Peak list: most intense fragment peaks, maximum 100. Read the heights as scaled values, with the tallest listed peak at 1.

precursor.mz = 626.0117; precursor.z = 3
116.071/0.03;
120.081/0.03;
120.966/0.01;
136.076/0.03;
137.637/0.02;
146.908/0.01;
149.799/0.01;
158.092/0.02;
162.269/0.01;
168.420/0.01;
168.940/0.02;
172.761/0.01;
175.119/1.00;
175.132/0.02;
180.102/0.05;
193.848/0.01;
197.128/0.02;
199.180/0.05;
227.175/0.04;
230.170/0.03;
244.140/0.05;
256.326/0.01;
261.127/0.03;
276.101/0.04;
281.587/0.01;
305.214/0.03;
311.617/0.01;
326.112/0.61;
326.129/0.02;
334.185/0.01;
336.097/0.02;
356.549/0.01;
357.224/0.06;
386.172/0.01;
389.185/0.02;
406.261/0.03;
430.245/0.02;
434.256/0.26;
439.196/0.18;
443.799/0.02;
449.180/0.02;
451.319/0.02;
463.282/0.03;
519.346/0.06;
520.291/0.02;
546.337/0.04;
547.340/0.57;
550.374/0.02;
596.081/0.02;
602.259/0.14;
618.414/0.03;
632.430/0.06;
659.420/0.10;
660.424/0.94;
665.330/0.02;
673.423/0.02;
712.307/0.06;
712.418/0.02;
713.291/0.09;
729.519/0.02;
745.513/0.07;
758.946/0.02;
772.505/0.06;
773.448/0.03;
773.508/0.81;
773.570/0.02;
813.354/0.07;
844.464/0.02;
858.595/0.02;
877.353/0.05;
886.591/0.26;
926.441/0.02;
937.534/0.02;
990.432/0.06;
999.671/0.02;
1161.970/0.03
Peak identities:
ion	m/z
y1+	175.119
b3+	660.424
b4+	773.508
y2+	326.112
b2+	547.340
b5+	886.591
b1+	434.256
y3+	439.196
y4+	602.259
y5-NH3+	713.291
a4+	745.513
y6-CH4SO+	813.354
a2+	519.346
a3+	632.430
y7+	990.432
y6+	877.353
internal LL-CO	199.180
internal LL	227.175
internal M[Oxidation]Q	276.101
a1+	406.261
intact tag	305.214
immonium Y	136.076
internal LM[Oxidation]	261.127
a5+	858.595
y7-CH4SO+	926.441
y1-NH3+	158.092
b6+	999.671
internal LM[Oxidation]Q	389.185
Putative peptide: [TMTpro]-ELLLLLM[Oxidation]QYLC[Trioxidation]R
Match confidence: 90%
Modified residues: a TMTpro tag on the N-terminus, oxidation on M7 and trioxidation on C11
Elemental formula: C77[13C]7H143N17[15N]2O24S2
Calculated monoisotopic mass: 1875.0170 Da
Mass error: -2.0 ppm
Source protein: Adipocyte enhancer-binding protein 1 (AEBP1, Q8IUX7)
Species: Homo sapiens
Precursor neutral mass: 1875.013 Da
Order not shown by the fragments: M7-Q8

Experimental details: Organism of origin: Homo sapiens. Digestion was done with trypsin. Note that the data were acquired on Orbitrap Exploris 480 with HCD fragmentation.